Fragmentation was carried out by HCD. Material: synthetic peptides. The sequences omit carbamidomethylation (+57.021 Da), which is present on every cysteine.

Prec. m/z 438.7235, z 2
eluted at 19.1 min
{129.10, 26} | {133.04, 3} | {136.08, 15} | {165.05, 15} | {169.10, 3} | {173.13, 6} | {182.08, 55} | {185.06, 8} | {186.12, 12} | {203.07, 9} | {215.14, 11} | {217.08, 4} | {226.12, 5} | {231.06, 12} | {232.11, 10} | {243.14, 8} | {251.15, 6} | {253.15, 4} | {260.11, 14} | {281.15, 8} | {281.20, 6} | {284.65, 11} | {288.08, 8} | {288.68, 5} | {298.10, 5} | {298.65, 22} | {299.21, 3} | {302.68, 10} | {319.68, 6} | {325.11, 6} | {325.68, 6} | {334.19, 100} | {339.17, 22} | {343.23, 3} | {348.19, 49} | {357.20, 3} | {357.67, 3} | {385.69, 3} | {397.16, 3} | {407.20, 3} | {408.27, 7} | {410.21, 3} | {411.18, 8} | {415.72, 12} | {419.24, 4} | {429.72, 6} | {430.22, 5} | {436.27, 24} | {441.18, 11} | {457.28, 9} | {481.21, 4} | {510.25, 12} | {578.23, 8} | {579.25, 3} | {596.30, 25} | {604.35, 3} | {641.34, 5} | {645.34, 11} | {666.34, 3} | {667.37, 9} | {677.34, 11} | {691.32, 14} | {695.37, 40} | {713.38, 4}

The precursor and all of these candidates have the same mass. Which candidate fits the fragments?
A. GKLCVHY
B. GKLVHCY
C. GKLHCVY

Candidate C.

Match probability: 99%
Identified fragments: {"133.04": "immonium C(cam)", "136.08": "immonium Y", "169.10": "b2-NH3+", "182.08": "y1+", "186.12": "b2+", "232.11": "int CV-CO", "251.15": "int LH", "260.11": "int CV", "281.15": "y2+", "281.20": "b3-H2O+", "298.10": "int HC", "298.65": "b5++", "299.21": "b3+", "348.19": "b6++", "397.16": "int HCV", "408.27": "a4+", "410.21": "y6++", "411.18": "int LHC", "419.24": "b4-NH3+", "429.72": "p-H2O++", "436.27": "b4+", "441.18": "y3+", "510.25": "int LHCV", "578.23": "y4+", "596.30": "b5+", "667.37": "a6+", "691.32": "y5+", "695.37": "b6+"}